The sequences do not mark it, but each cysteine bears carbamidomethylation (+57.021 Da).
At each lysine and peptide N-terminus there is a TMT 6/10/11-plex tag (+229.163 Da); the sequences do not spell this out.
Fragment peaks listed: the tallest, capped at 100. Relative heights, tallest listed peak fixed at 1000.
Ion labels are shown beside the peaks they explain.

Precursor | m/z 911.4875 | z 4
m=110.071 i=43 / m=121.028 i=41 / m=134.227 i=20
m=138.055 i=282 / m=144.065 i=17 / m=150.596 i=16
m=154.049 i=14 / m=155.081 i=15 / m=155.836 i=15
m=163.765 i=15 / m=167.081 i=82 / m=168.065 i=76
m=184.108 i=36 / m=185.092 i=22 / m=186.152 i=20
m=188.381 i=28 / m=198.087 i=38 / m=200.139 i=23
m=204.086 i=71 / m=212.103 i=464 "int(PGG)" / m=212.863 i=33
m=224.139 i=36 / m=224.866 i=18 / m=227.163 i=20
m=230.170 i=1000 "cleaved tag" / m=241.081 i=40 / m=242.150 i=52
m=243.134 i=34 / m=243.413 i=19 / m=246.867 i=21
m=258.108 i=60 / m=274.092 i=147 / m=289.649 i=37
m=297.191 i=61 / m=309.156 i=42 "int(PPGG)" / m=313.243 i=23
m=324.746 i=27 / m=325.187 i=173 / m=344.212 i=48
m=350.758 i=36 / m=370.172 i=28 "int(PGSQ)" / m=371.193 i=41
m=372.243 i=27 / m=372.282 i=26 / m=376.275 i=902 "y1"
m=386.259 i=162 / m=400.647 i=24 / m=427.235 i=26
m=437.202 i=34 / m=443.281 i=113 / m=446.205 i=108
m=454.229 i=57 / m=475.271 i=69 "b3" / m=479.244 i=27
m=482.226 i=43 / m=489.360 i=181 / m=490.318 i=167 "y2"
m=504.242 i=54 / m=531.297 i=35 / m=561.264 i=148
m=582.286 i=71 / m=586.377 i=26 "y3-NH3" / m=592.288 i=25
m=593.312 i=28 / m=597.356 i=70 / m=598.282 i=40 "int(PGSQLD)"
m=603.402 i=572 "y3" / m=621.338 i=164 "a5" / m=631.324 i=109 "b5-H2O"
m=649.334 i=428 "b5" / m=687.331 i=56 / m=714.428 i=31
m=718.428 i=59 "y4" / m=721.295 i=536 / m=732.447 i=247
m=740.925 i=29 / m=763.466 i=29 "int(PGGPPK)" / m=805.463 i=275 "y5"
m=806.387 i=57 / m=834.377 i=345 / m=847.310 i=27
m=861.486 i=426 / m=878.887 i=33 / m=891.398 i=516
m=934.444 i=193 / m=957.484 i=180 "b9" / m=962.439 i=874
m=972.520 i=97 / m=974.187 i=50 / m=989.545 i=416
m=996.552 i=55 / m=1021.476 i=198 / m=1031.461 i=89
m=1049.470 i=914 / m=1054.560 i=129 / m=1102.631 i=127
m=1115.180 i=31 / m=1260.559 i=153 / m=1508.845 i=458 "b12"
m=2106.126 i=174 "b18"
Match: TGSSSPPGGPPKPGSQLDSM[+15.9949]LGSLQSDLNK (0.90)
Formula: C147[13C]12H263N38[15N]3O53S
Error: +0.8 ppm
Intensity explained: 37%
Protein match: Paxillin (PXN, P49023)
Residues: 318-347
Taxon: Homo sapiens
Residues the ladder does not order: T1-S3, P6-G9, P10-K12, P13-D18, S19-Q25

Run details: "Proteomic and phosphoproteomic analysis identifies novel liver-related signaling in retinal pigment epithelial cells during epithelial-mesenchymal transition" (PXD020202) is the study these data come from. The sample is from Homo sapiens. The digest was prepared with trypsin. MS/MS acquired on Q Exactive. Fragments with a clear isotope pattern were recalculated as singly charged ions.